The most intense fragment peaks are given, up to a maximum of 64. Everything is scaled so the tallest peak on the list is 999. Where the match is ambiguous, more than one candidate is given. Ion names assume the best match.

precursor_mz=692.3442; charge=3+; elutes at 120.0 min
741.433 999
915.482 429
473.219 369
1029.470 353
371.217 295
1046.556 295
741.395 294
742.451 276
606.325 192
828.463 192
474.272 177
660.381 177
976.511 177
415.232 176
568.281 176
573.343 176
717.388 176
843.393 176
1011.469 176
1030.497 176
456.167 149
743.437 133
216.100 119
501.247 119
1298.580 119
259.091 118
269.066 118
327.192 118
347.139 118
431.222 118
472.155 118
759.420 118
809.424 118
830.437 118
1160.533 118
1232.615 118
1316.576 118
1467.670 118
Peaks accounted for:
| m/z | ion |
|---|---|
| 474.272 | y4 |
| 573.343 | y5 |
| 741.433 | y7 |
| 371.217 | y7++ |
| 828.463 | y8 |
| 915.482 | y9 |
| 1232.615 | y11 |
| 473.219 | b4 |
| 1029.470 | b8 |
| 1160.533 | b9 |
| 1011.469 | b8-H2O |
| 1316.576 | b11-H2O |
| 259.091 | internal EE |
Call: TIEEIEQWMSSPAVDARL - 90%
Modifications: none
Theoretical neutral mass: 2074.0041 Da
Precursor mass error: +3.2 ppm
Explained intensity: 48%
Bond coverage: 8 of 17
From protein: Xaa-Pro dipeptidase (D915_003212, A0A4E0RIJ6)
Position in protein: 487-504
Species: Fasciola hepatica
Measured neutral mass: 2074.011 Da

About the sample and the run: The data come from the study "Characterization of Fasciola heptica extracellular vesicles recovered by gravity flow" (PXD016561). The origin of the sample is Fasciola hepatica. Sample conditions: material: extracellular vesicles from excretory-secretory products; time: adult stage, 5 h culture; extract: gravity flow dialysis isolation. Proteolytic enzyme: trypsin.